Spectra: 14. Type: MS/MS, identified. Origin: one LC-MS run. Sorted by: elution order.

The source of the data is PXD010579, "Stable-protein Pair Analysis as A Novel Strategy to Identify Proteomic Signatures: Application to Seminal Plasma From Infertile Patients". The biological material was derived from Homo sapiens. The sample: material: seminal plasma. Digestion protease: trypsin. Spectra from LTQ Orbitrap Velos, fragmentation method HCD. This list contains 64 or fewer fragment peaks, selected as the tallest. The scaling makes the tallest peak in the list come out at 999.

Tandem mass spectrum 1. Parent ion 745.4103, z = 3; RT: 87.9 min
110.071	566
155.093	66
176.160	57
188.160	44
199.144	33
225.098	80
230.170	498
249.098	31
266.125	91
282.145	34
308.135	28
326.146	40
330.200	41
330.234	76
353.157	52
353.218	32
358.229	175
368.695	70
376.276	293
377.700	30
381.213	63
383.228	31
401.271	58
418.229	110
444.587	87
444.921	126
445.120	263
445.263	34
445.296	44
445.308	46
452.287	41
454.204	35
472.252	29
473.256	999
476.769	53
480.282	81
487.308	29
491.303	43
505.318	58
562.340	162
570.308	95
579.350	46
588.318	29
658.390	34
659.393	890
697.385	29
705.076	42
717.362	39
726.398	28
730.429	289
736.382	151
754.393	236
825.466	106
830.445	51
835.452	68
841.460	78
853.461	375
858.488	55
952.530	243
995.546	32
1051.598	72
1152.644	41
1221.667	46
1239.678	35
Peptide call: (tmt)-QDPPSVVVTSHQAPGEK(tmt) (confident, 99%)
Modified residues: a TMT 6/10/11-plex tag on the N-terminus and a TMT 6/10/11-plex tag on K17; Mass error: -0.8 ppm; Taxon: Homo sapiens; Order not fixed by the main ion series: P4-S5
Marked peaks:
m/z 376.276: y1
m/z 505.318: y2
m/z 562.340: y3
m/z 659.393: y4
m/z 330.200: y4^2+
m/z 730.429: y5
m/z 858.488: y6
m/z 995.546: y7
m/z 358.229: b1
m/z 473.256: b2
m/z 570.308: b3
m/z 754.393: b5
m/z 853.461: b6
m/z 952.530: b7
m/z 1051.598: b8
m/z 1152.644: b9
m/z 1239.678: b10
m/z 487.308: y2-H2O
m/z 841.460: y6-NH3
m/z 736.382: b5-H2O
m/z 835.452: b6-H2O
m/z 1221.667: b10-H2O
m/z 330.234: a1
m/z 445.263: a2
m/z 726.398: a5
m/z 825.466: a6
m/z 199.144: int(VV)
m/z 225.098: int(SH)
m/z 266.125: int(HQ)
m/z 282.145: int(PPS)
m/z 308.135: int(TSH-H2O)
m/z 326.146: int(TSH)
m/z 353.157: int(SHQ)
m/z 381.213: int(PPSV)
m/z 383.228: int(PSVV)
m/z 454.204: int(TSHQ)
m/z 480.282: int(PPSVV)
m/z 579.350: int(PPSVVV)
m/z 110.071: immonium H
m/z 230.170: cleaved tag

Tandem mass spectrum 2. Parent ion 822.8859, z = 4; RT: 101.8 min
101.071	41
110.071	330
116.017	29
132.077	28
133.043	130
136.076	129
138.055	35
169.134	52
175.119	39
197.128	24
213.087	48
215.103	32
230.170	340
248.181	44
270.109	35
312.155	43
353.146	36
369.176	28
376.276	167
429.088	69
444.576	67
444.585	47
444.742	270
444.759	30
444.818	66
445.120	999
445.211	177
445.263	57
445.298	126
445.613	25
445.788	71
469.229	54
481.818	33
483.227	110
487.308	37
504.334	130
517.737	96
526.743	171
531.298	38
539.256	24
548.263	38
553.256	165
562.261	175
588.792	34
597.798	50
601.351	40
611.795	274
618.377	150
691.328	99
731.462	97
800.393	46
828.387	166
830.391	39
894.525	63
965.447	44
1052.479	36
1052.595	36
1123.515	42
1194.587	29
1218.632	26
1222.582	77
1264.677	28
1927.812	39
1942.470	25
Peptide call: (tmt)-ATEC(cam)HHSAVPVDGC(cam)NC(cam)PDGTYLNQK(tmt) (confident, 99%)
Modified residues: a TMT 6/10/11-plex tag on the N-terminus, carbamidomethylation on C4, carbamidomethylation on C14, carbamidomethylation on C16 and a TMT 6/10/11-plex tag on K25; Mass error: -0.6 ppm; Taxon: Homo sapiens; Order not fixed by the main ion series: A1-E3, P10-C16, P17-D18, G19-T20
Marked peaks:
m/z 376.276: y1
m/z 504.334: y2
m/z 618.377: y3
m/z 731.462: y4
m/z 894.525: y5
m/z 1052.595: y7
m/z 1264.677: y9
m/z 531.298: b3
m/z 691.328: b4
m/z 828.387: b5
m/z 965.447: b6
m/z 483.227: b6^2+
m/z 1052.479: b7
m/z 526.743: b7^2+
m/z 1123.515: b8
m/z 562.261: b8^2+
m/z 1222.582: b9
m/z 611.795: b9^2+
m/z 487.308: y2-NH3
m/z 601.351: y3-NH3
m/z 517.737: b7-H2O^2+
m/z 553.256: b8-H2O^2+
m/z 800.393: a5
m/z 1194.587: a9
m/z 169.134: int(VP-CO)
m/z 197.128: int(VP)
m/z 213.087: int(PD)
m/z 215.103: int(VD)
m/z 270.109: int(PDG)
m/z 312.155: int(PVD)
m/z 369.176: int(PVDG)
m/z 101.071: immonium Q
m/z 110.071: immonium H
m/z 133.043: immonium C(cam)
m/z 136.076: immonium Y
m/z 230.170: cleaved tag

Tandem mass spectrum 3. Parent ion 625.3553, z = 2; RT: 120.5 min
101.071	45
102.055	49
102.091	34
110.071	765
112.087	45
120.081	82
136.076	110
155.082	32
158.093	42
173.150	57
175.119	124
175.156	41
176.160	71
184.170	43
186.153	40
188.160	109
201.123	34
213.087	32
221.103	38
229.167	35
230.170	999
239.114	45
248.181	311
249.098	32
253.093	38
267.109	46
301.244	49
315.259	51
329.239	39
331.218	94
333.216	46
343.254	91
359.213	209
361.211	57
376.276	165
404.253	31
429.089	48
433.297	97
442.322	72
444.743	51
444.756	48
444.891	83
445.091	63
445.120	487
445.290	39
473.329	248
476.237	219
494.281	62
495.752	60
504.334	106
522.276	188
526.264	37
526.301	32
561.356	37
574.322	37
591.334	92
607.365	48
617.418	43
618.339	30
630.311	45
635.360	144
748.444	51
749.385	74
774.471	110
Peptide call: (tmt)-MDPGFPK(tmt) (fairly confident, 90%)
Modified residues: a TMT 6/10/11-plex tag on the N-terminus and a TMT 6/10/11-plex tag on K7; Mass error: +1.5 ppm; Taxon: Homo sapiens; Order not fixed by the main ion series: P3-G4
Marked peaks:
m/z 376.276: y1
m/z 473.329: y2
m/z 774.471: y5
m/z 361.211: b1
m/z 476.237: b2
m/z 630.311: b4
m/z 333.216: a1
m/z 120.081: immonium F
m/z 230.170: cleaved tag

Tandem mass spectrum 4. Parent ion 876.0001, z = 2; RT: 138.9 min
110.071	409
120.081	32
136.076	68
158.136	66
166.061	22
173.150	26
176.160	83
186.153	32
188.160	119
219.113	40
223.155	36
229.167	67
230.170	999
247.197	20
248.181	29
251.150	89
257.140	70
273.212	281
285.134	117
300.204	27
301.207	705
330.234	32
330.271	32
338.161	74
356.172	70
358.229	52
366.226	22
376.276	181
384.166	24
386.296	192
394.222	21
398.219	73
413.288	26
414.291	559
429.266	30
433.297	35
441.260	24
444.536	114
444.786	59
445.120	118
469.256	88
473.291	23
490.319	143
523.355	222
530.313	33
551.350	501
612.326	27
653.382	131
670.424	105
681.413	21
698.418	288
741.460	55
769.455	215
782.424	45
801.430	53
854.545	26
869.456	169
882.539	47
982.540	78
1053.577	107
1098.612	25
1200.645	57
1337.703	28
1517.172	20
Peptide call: (tmt)-ALHFAISEYNK(tmt) (confident, 99%)
Modified residues: a TMT 6/10/11-plex tag on the N-terminus and a TMT 6/10/11-plex tag on K11; Mass error: +2.1 ppm; Order not fixed by the main ion series: none
Marked peaks:
m/z 376.276: y1
m/z 490.319: y2
m/z 653.382: y3
m/z 782.424: y4
m/z 869.456: y5
m/z 982.540: y6
m/z 1053.577: y7
m/z 1200.645: y8
m/z 1337.703: y9
m/z 301.207: b1
m/z 414.291: b2
m/z 551.350: b3
m/z 698.418: b4
m/z 769.455: b5
m/z 882.539: b6
m/z 1098.612: b8
m/z 473.291: y2-NH3
m/z 273.212: a1
m/z 386.296: a2
m/z 523.355: a3
m/z 670.424: a4
m/z 741.460: a5
m/z 854.545: a6
m/z 219.113: int(FA)
m/z 223.155: int(LH-CO)
m/z 251.150: int(LH)
m/z 257.140: int(HF-CO)
m/z 285.134: int(HF)
m/z 356.172: int(HFA)
m/z 398.219: int(LHF)
m/z 469.256: int(LHFA)
m/z 110.071: immonium H
m/z 120.081: immonium F
m/z 136.076: immonium Y
m/z 230.170: cleaved tag

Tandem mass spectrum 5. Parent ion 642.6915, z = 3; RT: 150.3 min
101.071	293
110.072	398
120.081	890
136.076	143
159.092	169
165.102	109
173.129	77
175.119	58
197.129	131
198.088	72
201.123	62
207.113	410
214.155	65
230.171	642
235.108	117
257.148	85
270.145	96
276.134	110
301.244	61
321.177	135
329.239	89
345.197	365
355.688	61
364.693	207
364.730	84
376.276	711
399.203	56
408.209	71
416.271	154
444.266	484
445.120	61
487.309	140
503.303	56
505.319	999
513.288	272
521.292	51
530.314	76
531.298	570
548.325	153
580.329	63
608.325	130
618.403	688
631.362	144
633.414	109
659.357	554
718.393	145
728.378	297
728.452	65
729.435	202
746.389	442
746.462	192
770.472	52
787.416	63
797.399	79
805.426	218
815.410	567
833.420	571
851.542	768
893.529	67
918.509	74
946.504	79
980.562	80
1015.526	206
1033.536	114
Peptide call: (tmt)-DVSQSSISFQIEK(tmt) (confident, 99%)
Modified residues: a TMT 6/10/11-plex tag on the N-terminus and a TMT 6/10/11-plex tag on K13; Mass error: +0.8 ppm; Taxon: Homo sapiens; Order not fixed by the main ion series: none
Marked peaks:
m/z 376.276: y1
m/z 505.319: y2
m/z 618.403: y3
m/z 746.462: y4
m/z 893.529: y5
m/z 980.562: y6
m/z 345.197: b1
m/z 444.266: b2
m/z 531.298: b3
m/z 659.357: b4
m/z 746.389: b5
m/z 833.420: b6
m/z 946.504: b7
m/z 1033.536: b8
m/z 487.309: y2-H2O
m/z 728.452: y4-H2O
m/z 729.435: y4-NH3
m/z 364.730: y4-H2O^2+
m/z 513.288: b3-H2O
m/z 728.378: b5-H2O
m/z 815.410: b6-H2O
m/z 1015.526: b8-H2O
m/z 416.271: a2
m/z 503.303: a3
m/z 631.362: a4
m/z 718.393: a5
m/z 805.426: a6
m/z 918.509: a7
m/z 173.129: int(SI-CO)
m/z 201.123: int(SI)
m/z 207.113: int(SF-CO)
m/z 235.108: int(SF)
m/z 276.134: int(FQ)
m/z 101.071: immonium Q
m/z 120.081: immonium F
m/z 230.171: cleaved tag

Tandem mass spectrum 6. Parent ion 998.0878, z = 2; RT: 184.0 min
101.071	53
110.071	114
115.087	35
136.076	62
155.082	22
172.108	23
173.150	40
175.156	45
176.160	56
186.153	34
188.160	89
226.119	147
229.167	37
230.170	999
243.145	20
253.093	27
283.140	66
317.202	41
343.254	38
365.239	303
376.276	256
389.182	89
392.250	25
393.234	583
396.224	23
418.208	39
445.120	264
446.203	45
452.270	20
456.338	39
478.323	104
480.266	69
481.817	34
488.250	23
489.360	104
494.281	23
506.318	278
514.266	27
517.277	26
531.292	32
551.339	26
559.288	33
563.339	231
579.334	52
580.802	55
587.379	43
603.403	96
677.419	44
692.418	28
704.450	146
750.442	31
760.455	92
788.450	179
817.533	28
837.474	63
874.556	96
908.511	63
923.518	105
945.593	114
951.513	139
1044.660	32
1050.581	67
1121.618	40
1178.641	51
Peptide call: (tmt)-YLGPQYVAGITNLK(tmt) (confident, 99%)
Modified residues: a TMT 6/10/11-plex tag on the N-terminus and a TMT 6/10/11-plex tag on K14; Mass error: +0.2 ppm; Taxon: Homo sapiens; Order not fixed by the main ion series: P4-Q5
Marked peaks:
m/z 376.276: y1
m/z 489.360: y2
m/z 603.403: y3
m/z 704.450: y4
m/z 817.533: y5
m/z 874.556: y6
m/z 945.593: y7
m/z 1044.660: y8
m/z 393.234: b1
m/z 506.318: b2
m/z 563.339: b3
m/z 788.450: b5
m/z 951.513: b6
m/z 1050.581: b7
m/z 1121.618: b8
m/z 1178.641: b9
m/z 365.239: a1
m/z 478.323: a2
m/z 760.455: a5
m/z 923.518: a6
m/z 155.082: int(GP)
m/z 226.119: int(PQ)
m/z 283.140: int(GPQ)
m/z 389.182: int(PQY)
m/z 396.224: int(LGPQ)
m/z 446.203: int(GPQY)
m/z 488.250: int(PQYV)
m/z 559.288: int(PQYVA)
m/z 101.071: immonium Q
m/z 136.076: immonium Y
m/z 230.170: cleaved tag

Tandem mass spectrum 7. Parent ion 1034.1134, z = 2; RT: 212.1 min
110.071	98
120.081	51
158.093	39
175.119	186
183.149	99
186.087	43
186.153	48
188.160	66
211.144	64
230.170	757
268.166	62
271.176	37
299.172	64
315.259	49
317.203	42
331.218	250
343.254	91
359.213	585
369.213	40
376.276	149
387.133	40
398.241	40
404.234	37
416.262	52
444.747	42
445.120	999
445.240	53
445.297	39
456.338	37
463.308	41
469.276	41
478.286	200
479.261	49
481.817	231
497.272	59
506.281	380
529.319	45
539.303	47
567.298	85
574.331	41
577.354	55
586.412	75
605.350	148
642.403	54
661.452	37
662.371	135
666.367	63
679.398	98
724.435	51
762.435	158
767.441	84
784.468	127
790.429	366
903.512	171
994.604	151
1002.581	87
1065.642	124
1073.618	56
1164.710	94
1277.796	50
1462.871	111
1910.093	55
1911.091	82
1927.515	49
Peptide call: (tmt)-EFVGQLVAPLPLGTGALR (confident, 99%)
Modified residues: a TMT 6/10/11-plex tag on the N-terminus; Mass error: +1.5 ppm; Taxon: Homo sapiens; Order not fixed by the main ion series: P9-L10, P11-L12, G13-T14, G15-L17
Marked peaks:
m/z 175.119: y1
m/z 416.262: y4
m/z 574.331: y6
m/z 784.468: y8
m/z 994.604: y10
m/z 1065.642: y11
m/z 1164.710: y12
m/z 1277.796: y13
m/z 1462.871: y15
m/z 359.213: b1
m/z 506.281: b2
m/z 605.350: b3
m/z 662.371: b4
m/z 790.429: b5
m/z 903.512: b6
m/z 1002.581: b7
m/z 1073.618: b8
m/z 158.093: y1-NH3
m/z 271.176: y2-NH3
m/z 767.441: y8-NH3
m/z 331.218: a1
m/z 478.286: a2
m/z 577.354: a3
m/z 762.435: a5
m/z 183.149: int(PL-CO)
m/z 186.087: int(GQ)
m/z 211.144: int(PL)
m/z 268.166: int(VAP)
m/z 299.172: int(GQL)
m/z 369.213: int(PLGT)
m/z 398.241: int(VGQL)
m/z 497.272: int(PLGTGA)
m/z 120.081: immonium F
m/z 230.170: cleaved tag

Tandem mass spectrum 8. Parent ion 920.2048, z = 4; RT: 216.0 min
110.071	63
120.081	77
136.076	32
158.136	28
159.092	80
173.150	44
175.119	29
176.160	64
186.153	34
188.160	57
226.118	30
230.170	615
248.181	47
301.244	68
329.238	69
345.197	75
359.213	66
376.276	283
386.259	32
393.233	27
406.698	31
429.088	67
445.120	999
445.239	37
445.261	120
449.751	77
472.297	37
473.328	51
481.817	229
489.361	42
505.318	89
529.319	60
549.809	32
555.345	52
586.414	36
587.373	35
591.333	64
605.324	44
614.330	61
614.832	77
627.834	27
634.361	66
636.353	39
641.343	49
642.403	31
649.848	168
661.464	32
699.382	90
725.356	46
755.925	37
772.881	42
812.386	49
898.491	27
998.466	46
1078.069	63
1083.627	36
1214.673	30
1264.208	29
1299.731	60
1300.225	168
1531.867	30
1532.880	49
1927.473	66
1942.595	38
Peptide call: (tmt)-DGWHSWPIAHQWPQGPSAVDAAFSWEEK(tmt) (fairly confident, 90%)
Modified residues: a TMT 6/10/11-plex tag on the N-terminus and a TMT 6/10/11-plex tag on K28; Mass error: +0.2 ppm; Taxon: Homo sapiens; Order not fixed by the main ion series: G2-H4, P7-Q11, W12-W25
Marked peaks:
m/z 376.276: y1
m/z 505.318: y2
m/z 634.361: y3
m/z 345.197: b1
m/z 725.356: b4
m/z 812.386: b5
m/z 406.698: b5^2+
m/z 998.466: b6
m/z 772.881: b11^2+
m/z 110.071: immonium H
m/z 120.081: immonium F
m/z 159.092: immonium W
m/z 230.170: cleaved tag

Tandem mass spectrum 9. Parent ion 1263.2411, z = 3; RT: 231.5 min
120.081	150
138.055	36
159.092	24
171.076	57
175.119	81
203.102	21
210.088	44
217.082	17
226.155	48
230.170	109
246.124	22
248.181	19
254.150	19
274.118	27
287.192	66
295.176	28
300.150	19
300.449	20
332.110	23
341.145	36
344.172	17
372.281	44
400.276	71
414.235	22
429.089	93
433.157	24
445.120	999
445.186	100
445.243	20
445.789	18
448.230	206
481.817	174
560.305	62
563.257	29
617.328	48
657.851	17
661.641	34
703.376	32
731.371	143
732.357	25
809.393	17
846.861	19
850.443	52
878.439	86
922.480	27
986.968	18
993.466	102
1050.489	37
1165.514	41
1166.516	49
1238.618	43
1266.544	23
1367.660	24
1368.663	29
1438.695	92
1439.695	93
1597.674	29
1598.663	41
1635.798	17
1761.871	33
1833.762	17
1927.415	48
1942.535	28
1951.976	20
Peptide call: (tmt)-GLC(cam)GNFNGDTTDDFTTSM(ox)GIAEGTASLFVDSWR (fairly confident, 90%)
Modified residues: a TMT 6/10/11-plex tag on the N-terminus, carbamidomethylation on C3 and oxidation on M18; Mass error: +0.9 ppm; Taxon: Homo sapiens; Order not fixed by the main ion series: N7-I20, G23-S26, F28-V29, S31-W32
Marked peaks:
m/z 175.119: y1
m/z 448.230: y3
m/z 563.257: y4
m/z 809.393: y6
m/z 922.480: y7
m/z 1238.618: y11
m/z 1367.660: y12
m/z 1438.695: y13
m/z 287.192: b1
m/z 400.276: b2
m/z 560.305: b3
m/z 617.328: b4
m/z 731.371: b5
m/z 878.439: b6
m/z 344.172: y2-NH3
m/z 372.281: a2
m/z 703.376: a5
m/z 850.443: a6
m/z 332.110: int(TDD)
m/z 433.157: int(DTTD)
m/z 445.186: int(LC(cam)GN)
m/z 120.081: immonium F
m/z 159.092: immonium W
m/z 230.170: cleaved tag
m/z 1368.663: y12 M+1
m/z 1439.695: y13 M+1

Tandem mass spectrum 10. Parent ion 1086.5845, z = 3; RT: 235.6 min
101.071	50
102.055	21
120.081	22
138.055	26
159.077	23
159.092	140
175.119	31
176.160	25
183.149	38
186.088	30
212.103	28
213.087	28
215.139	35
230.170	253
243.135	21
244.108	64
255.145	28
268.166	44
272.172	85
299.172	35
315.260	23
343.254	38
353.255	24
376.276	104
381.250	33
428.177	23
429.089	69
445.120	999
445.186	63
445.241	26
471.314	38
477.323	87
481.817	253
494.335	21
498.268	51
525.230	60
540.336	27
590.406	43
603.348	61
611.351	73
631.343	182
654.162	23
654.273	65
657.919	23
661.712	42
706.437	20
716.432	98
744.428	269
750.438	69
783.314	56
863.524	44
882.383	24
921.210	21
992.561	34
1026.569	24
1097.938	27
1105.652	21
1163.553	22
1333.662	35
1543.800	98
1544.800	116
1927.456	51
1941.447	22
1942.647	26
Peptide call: (tmt)-IQC(cam)LPPSQDEEVQTIGQIELC(cam)LTK(tmt) (fairly confident, 90%)
Modified residues: a TMT 6/10/11-plex tag on the N-terminus, carbamidomethylation on C3, carbamidomethylation on C21 and a TMT 6/10/11-plex tag on K24; Mass error: +7.0 ppm; Taxon: Homo sapiens; Order not fixed by the main ion series: P5-Q17
Marked peaks:
m/z 376.276: y1
m/z 477.323: y2
m/z 590.406: y3
m/z 750.438: y4
m/z 863.524: y5
m/z 992.561: y6
m/z 1105.652: y7
m/z 343.254: b1
m/z 471.314: b2
m/z 631.343: b3
m/z 744.428: b4
m/z 315.260: a1
m/z 603.348: a3
m/z 716.432: a4
m/z 299.172: int(IGQ)
m/z 428.177: int(PSQD)
m/z 525.230: int(PPSQD)
m/z 654.273: int(PPSQDE)
m/z 101.071: immonium Q
m/z 102.055: immonium E
m/z 230.170: cleaved tag

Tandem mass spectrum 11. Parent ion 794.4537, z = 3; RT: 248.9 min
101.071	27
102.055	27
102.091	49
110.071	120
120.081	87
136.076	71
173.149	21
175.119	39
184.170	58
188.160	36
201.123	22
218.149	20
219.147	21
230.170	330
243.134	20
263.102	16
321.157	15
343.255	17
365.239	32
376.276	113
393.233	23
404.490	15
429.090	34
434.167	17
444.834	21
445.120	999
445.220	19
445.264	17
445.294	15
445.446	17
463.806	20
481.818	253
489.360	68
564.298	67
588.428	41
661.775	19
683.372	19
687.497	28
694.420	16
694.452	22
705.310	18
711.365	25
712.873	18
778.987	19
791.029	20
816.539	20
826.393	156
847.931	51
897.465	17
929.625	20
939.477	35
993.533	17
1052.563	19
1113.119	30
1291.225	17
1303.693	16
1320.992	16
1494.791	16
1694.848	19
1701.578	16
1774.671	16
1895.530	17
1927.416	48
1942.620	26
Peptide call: (tmt)-YGNFDILRDELEVVLK(tmt) (confident, 99%)
Modified residues: a TMT 6/10/11-plex tag on the N-terminus and a TMT 6/10/11-plex tag on K16; Mass error: -0.6 ppm; Taxon: Homo sapiens; Order not fixed by the main ion series: G2-N3, R8-E10
Marked peaks:
m/z 376.276: y1
m/z 489.360: y2
m/z 588.428: y3
m/z 687.497: y4
m/z 816.539: y5
m/z 929.625: y6
m/z 393.233: b1
m/z 564.298: b3
m/z 711.365: b4
m/z 826.393: b5
m/z 939.477: b6
m/z 1052.563: b7
m/z 1694.848: b12
m/z 847.931: b12^2+
m/z 897.465: b13^2+
m/z 365.239: a1
m/z 683.372: a4
m/z 434.167: int(GNFD)
m/z 102.055: immonium E
m/z 120.081: immonium F
m/z 136.076: immonium Y
m/z 230.170: cleaved tag

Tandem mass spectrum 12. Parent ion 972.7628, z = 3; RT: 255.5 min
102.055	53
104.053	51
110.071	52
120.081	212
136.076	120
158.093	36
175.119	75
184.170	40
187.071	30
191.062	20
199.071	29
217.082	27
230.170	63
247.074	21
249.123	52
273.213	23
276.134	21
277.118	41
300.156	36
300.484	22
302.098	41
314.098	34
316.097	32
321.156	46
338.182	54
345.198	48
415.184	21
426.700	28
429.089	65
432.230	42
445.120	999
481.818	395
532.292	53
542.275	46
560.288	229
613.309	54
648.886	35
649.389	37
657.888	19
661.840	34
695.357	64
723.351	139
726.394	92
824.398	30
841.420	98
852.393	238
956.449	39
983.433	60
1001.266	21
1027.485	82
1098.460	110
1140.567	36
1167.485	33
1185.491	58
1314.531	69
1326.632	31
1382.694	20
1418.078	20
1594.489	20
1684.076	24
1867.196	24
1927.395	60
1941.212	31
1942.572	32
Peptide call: (tmt)-DSQYEMDSEFEGELADDLAGFYR (confident, 99%)
Modified residues: a TMT 6/10/11-plex tag on the N-terminus; Mass error: +0.7 ppm; Taxon: Homo sapiens; Order not fixed by the main ion series: F10-E11, G12-E13, G20-F21
Marked peaks:
m/z 175.119: y1
m/z 338.182: y2
m/z 542.275: y4
m/z 613.309: y5
m/z 726.394: y6
m/z 841.420: y7
m/z 956.449: y8
m/z 1027.485: y9
m/z 1140.567: y10
m/z 1326.632: y12
m/z 345.198: b1
m/z 432.230: b2
m/z 560.288: b3
m/z 723.351: b4
m/z 852.393: b5
m/z 983.433: b6
m/z 1098.460: b7
m/z 1185.491: b8
m/z 1314.531: b9
m/z 158.093: y1-NH3
m/z 321.156: y2-NH3
m/z 824.398: y7-NH3
m/z 1167.485: b8-H2O
m/z 532.292: a3
m/z 695.357: a4
m/z 187.071: int(EG)
m/z 199.071: int(SE-H2O)
m/z 217.082: int(SE)
m/z 247.074: int(MD)
m/z 249.123: int(EF-CO)
m/z 276.134: int(AGF)
m/z 277.118: int(EF)
m/z 300.156: int(GEL)
m/z 302.098: int(ADD)
m/z 415.184: int(LADD)
m/z 102.055: immonium E
m/z 104.053: immonium M
m/z 120.081: immonium F
m/z 136.076: immonium Y
m/z 230.170: cleaved tag

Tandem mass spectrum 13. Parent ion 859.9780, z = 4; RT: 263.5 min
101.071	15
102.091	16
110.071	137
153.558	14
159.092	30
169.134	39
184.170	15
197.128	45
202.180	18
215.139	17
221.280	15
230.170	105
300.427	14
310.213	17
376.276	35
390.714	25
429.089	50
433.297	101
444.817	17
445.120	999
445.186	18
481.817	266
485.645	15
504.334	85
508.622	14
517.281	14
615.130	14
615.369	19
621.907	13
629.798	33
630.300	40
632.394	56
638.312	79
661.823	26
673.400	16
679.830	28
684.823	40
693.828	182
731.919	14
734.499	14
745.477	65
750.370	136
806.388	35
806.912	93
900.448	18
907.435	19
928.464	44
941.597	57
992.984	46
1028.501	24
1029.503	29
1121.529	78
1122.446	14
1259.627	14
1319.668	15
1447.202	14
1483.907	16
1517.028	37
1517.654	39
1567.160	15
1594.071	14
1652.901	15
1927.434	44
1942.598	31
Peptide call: (tmt)-DSSTWTVDHQLLWGEALLITPVLQAGK(tmt) (confident, 99%)
Modified residues: a TMT 6/10/11-plex tag on the N-terminus and a TMT 6/10/11-plex tag on K27; Mass error: +0.6 ppm; Taxon: Homo sapiens; Order not fixed by the main ion series: D1-W5, V7-D8, W13-G14, L17-T20, P21-V22
Marked peaks:
m/z 376.276: y1
m/z 433.297: y2
m/z 504.334: y3
m/z 632.394: y4
m/z 745.477: y5
m/z 941.597: y7
m/z 806.388: b5
m/z 907.435: b6
m/z 1121.529: b8
m/z 629.798: b9^2+
m/z 693.828: b10^2+
m/z 750.370: b11^2+
m/z 806.912: b12^2+
m/z 928.464: b14^2+
m/z 992.984: b15^2+
m/z 1028.501: b16^2+
m/z 615.369: y4-NH3
m/z 684.823: b10-H2O^2+
m/z 310.213: int(PVL)
m/z 101.071: immonium Q
m/z 110.071: immonium H
m/z 159.092: immonium W
m/z 230.170: cleaved tag
m/z 630.300: b9^2+ M+1

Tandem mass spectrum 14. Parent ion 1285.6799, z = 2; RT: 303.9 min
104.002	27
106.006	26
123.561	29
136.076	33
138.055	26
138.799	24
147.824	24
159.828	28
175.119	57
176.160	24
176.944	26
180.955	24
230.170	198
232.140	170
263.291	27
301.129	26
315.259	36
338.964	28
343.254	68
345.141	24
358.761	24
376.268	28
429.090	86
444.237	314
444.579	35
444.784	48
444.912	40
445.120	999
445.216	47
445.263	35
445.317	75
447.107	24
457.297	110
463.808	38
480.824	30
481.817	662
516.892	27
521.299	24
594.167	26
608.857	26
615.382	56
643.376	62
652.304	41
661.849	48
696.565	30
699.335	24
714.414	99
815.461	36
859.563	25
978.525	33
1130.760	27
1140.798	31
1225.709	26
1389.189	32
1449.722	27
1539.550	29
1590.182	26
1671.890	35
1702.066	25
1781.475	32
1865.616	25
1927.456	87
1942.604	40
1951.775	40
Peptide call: (tmt)-LNWATYLASTENIIVASFDGR (fairly confident, 90%)
Modified residues: a TMT 6/10/11-plex tag on the N-terminus; Mass error: +2.8 ppm; Taxon: Homo sapiens; Order not fixed by the main ion series: L7-V15, A16-D19
Marked peaks:
m/z 175.119: y1
m/z 232.140: y2
m/z 652.304: y6
m/z 343.254: b1
m/z 457.297: b2
m/z 643.376: b3
m/z 714.414: b4
m/z 815.461: b5
m/z 978.525: b6
m/z 315.259: a1
m/z 615.382: a3
m/z 136.076: immonium Y
m/z 230.170: cleaved tag